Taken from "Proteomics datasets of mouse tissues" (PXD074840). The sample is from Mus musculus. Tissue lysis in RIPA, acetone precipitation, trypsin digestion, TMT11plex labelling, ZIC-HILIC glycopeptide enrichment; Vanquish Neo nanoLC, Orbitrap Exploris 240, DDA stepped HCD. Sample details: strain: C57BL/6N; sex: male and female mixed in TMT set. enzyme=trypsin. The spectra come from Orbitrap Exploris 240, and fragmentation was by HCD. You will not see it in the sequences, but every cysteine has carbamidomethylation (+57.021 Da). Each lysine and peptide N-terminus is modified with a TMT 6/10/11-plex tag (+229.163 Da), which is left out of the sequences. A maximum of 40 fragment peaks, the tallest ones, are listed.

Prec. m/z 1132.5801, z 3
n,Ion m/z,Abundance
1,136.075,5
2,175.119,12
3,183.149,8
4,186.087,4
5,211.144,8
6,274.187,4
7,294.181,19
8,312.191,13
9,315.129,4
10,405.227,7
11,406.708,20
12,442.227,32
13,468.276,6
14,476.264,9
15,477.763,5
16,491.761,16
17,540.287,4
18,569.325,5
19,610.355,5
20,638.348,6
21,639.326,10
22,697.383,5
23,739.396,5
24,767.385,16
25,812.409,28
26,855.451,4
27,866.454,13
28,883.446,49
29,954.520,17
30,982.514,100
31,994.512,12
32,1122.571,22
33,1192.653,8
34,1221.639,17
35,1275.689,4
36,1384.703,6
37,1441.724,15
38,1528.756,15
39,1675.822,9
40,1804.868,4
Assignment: THTQDAVPLTLGQEFSGYVQQVQYAMVR [very high, 99%]
Mods: only the fixed ones; Theoretical neutral mass: 3394.7183 Da; Precursor mass error: +0.1 ppm; Explained intensity: 98%; Bonds covered: 23 of 27; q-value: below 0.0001; Measured neutral mass: 3394.718 Da; Stretches of unproven order: T1-H2, T10-Q13
Annotation:
  175.119 y1+
  274.187 y2+
  405.227 y3+
  476.264 y4+
  639.326 y5+
  767.385 y6+
  866.454 y7+
  994.512 y8+
  1122.571 y9+
  1221.639 y10+
  1384.703 y11+
  1441.724 y12+
  1528.756 y13+
  1675.822 y14+
  1804.868 y15+
  468.276 b2+
  569.325 b3+
  697.383 b4+
  812.409 b5+
  406.708 b5++
  883.446 b6+
  442.227 b6++
  982.514 b7+
  491.761 b7++
  540.287 b8++
  1192.653 b9+
  1275.689 b10-H2O+
  638.348 b10-H2O++
  855.451 a6+
  954.520 a7+
  183.149 PL-CO internal
  186.087 GQ internal
  211.144 PL internal
  294.181 PLT-H2O internal
  312.191 PLT internal
  315.129 QDA internal
  610.355 PLTLGQ internal
  136.075 imm(Y)